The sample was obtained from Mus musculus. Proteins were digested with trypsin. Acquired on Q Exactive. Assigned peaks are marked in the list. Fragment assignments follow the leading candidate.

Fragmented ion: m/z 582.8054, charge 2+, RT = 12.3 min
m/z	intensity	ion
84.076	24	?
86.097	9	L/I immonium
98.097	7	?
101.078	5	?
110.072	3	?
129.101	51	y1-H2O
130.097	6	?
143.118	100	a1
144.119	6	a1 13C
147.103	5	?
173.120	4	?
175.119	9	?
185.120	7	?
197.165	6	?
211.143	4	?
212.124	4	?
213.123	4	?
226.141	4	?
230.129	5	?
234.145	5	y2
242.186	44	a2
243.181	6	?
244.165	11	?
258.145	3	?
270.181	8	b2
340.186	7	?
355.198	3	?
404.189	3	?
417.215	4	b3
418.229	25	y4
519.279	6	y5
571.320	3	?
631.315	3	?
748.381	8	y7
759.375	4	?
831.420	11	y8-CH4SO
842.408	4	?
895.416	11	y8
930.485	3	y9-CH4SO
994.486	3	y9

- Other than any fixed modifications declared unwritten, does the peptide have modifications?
  Yes. Reportable: carbamidomethylation on the N-terminus and oxidation on M3.

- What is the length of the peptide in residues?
  10 amino acid residues.

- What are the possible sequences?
  [+57.0215]-IVM[+15.9949]TQTPSSK [fairly high]